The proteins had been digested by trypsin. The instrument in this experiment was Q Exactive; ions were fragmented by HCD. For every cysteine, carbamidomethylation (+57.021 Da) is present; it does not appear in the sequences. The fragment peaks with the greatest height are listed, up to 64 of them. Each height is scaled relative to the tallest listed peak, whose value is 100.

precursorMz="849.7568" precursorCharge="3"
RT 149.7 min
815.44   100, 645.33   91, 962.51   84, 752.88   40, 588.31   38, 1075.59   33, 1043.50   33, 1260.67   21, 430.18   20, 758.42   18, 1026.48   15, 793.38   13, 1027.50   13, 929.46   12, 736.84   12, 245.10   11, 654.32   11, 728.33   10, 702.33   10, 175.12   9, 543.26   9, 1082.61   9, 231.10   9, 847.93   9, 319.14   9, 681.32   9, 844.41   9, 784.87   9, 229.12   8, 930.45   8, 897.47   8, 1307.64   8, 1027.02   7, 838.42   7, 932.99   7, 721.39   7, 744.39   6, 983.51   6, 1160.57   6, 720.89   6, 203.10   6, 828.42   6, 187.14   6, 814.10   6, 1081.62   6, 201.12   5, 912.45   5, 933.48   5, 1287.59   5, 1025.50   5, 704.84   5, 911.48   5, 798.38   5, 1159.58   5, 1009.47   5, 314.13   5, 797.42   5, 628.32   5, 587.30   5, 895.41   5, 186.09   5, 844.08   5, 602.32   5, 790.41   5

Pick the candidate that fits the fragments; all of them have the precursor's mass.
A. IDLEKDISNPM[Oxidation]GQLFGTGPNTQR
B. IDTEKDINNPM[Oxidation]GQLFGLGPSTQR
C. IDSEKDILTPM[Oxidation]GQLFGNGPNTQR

The peptide is IDTEKDINNPM[Oxidation]GQLFGLGPSTQR (B). Count of matched b and y ions: 2 for A, 18 for B and 2 for C.

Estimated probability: 0.99
Peaks accounted for: 175.12 y1; 588.31 y5; 645.33 y6; 758.42 y7; 815.44 y8; 962.51 y9; 1075.59 y10; 602.32 y11++; 1260.67 y12; 752.88 y14++; 229.12 b2; 587.30 b5; 702.33 b6; 929.46 b8; 1043.50 b9; 1287.59 b11; 736.84 b13++; 793.38 b14++; 720.89 y14-CH4SO++; 1026.48 b9-NH3; 728.33 b13-NH3++; 784.87 b14-NH3++; 201.12 a2; 828.42 parent-CH4SO+++; 844.08 parent-NH3+++; 186.09 internal GQ; 203.10 internal TE-CO; 231.10 internal TE; 245.10 internal PM[Oxidation]; 430.18 internal PM[Oxidation]GQ; 543.26 internal PM[Oxidation]GQL; 721.39 y14-CH4SO++ 13C; 844.41 parent-NH3+++ 13C